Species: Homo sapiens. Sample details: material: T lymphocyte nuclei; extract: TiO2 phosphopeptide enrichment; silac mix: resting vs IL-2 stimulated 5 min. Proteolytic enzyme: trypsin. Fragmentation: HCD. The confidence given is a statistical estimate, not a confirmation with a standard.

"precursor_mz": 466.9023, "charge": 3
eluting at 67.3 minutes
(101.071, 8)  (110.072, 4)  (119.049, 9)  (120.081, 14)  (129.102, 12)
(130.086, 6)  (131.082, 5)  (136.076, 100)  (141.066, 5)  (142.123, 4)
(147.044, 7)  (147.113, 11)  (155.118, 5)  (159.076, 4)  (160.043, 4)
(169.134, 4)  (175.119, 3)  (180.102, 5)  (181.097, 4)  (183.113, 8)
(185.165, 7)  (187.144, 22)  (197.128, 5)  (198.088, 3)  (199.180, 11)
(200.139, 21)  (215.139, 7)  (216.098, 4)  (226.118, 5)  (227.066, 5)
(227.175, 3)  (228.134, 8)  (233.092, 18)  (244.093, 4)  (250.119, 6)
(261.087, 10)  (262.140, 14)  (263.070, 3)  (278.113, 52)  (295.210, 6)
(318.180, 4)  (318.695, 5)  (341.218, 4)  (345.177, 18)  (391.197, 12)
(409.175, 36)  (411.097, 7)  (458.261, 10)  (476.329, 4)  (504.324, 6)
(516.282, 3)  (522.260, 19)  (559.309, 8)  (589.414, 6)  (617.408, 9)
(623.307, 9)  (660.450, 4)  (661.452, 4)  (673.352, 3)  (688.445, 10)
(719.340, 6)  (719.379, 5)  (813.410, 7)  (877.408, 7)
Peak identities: y_1 +K = 147.113; y_2 +D = 262.140; y_3 +M(ox) = 409.175; y_4 +I = 522.260; y_5 +T = 623.307; b_2 +YN = 278.113; b_3 +I = 391.197; y_1-H2O = 129.102; y_1-NH3 = 130.086; y_3-CH4SO = 345.177; y_4-CH4SO = 458.261; y_5-CH4SO = 559.309; y_6-CH4SO = 673.352; y_6-H2O = 719.340; y_8-H2O = 877.408; b_2-NH3 = 261.087; a_2 = 250.119; int(GT-CO) = 131.082; int(GT-H2O) = 141.066; int(GT) = 159.076; int(TI-CO) = 187.144; int(TI-H2O) = 197.128; int(TN-H2O) = 198.088; int(IL-CO) = 199.180; int(NI-CO) = 200.139; int(TI) = 215.139; int(TN) = 216.098; int(IL) = 227.175; int(NI) = 228.134; int(M(ox)D) = 263.070; int(NIL) = 341.218; Y immonium = 136.076
Sequence: YNILGTNTIM(ox)DK 0.99
Calculated mass: 1397.6861 Da; Precursor mass error: -0.7 ppm; Share of listed intensity explained: 69%; Bond coverage: 7 of 11; From protein: Heterogeneous nuclear ribonucleoprotein U (HNRNPU, Q00839); Precursor neutral mass: 1397.685 Da